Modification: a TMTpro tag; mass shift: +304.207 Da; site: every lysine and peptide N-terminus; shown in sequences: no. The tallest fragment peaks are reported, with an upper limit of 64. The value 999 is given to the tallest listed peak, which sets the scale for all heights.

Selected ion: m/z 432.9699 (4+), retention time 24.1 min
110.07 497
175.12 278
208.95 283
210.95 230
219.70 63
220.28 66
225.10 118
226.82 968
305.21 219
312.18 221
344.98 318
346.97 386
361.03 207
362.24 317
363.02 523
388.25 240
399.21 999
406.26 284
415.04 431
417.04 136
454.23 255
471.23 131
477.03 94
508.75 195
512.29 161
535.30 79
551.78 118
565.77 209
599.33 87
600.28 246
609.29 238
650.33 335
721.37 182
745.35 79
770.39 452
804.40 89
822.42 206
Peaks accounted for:
399.21,y3
110.07,immonium H
770.39,y7
650.33,b3
406.26,b1
175.12,y1
454.23,y8++
600.28,b9-H2O++
609.29,b9++
312.18,y2
305.21,cleaved tag
565.77,b8++
822.42,b5
508.75,b7++
721.37,b4
512.29,y4
471.23,b6-H2O++
225.10,internal SH
804.40,b5-H2O
599.33,y5
535.30,b2
Interpretation: TQ(deam)DATHGNSLSHR, 99%
Mods: deamidation on Q2; Elemental formula: C64[13C]7H114N22[15N]2O26; Intensity explained: 55%; Residues the ladder does not order: none

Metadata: Proteins were subjected to digestion with trypsin. Tandem mass spectra were obtained on Orbitrap Fusion Lumos.